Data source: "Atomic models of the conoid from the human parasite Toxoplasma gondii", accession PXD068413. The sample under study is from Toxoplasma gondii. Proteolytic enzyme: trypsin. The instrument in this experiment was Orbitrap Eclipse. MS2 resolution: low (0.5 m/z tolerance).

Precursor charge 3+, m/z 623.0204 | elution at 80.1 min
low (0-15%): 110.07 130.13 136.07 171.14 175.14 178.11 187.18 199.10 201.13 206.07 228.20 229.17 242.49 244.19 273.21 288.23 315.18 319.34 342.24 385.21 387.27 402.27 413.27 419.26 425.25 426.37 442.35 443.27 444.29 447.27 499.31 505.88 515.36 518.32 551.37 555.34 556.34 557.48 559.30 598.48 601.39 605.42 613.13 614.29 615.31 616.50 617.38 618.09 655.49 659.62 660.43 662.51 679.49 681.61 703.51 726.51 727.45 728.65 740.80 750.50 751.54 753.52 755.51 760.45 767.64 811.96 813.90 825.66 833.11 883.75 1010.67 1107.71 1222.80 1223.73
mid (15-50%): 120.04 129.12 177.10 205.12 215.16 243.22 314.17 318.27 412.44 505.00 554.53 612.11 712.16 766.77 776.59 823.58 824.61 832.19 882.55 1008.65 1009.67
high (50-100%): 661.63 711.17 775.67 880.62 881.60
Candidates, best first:
* GFLEVVDVKGPPNLNIR (0.99)
Modifications: none
Backbone bonds with an ion: 14 of 16
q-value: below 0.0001
Taxon: Toxoplasma gondii
Measured neutral mass: 1866.039 Da
Stretches of unproven order: G1-F2, P12-N13
Fragment annotation: 120.04: immonium F, 175.14: y1, 177.10: a2, 187.18: b2-H2O, 205.12: b2, 288.23: y2, 318.27: b3, 402.27: y3, 412.44: y7 2+, 447.27: b4, 505.00: y9 2+, 515.36: y4, 554.53: y10 2+, 612.11: y11 2+, 661.63: y12 2+, 711.17: y13 2+, 726.51: y6, 760.45: b7, 775.67: y14 2+, 823.58: y7, 824.61: y7 iso1, 832.19: y15 2+, 880.62: y8, 881.60: y8 iso1, 1008.65: y9, 1009.67: y9 iso1, 1107.71: y10, 1222.80: y11, 1223.73: y11 iso1